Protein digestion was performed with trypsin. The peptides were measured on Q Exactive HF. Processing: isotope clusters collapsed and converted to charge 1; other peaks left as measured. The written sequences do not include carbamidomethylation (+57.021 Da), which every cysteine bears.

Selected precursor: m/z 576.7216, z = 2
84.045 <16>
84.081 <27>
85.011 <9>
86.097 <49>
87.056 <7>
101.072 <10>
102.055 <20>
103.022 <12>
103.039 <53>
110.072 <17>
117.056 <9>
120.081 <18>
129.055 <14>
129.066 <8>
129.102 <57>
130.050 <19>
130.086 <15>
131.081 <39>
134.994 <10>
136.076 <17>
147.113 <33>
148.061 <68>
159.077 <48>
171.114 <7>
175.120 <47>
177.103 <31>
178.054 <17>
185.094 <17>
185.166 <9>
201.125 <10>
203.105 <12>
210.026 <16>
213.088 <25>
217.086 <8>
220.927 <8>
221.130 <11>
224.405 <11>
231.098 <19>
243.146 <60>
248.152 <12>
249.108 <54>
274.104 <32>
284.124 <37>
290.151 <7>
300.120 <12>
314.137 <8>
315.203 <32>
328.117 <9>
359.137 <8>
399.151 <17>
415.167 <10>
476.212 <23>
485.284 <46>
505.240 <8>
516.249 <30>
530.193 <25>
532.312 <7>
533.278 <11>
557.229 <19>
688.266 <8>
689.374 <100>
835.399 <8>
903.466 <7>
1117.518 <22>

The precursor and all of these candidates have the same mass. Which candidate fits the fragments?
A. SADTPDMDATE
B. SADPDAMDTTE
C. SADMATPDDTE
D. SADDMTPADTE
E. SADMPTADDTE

Option B, SADPDAMDTTE.

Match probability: 99%
What each peak is: 84.045 imm. E-H2O, 102.055 imm. E, 130.050 y1-H2O, 131.081 a2, 148.061 y1, 159.077 b2, 231.098 y2-H2O, 249.108 y2, 274.104 b3, 284.124 internal ADP, 328.117 internal DPD, 399.151 internal ADPD, 415.167 internal PDAM, 530.193 internal PDAMD, 557.229 b6, 688.266 b7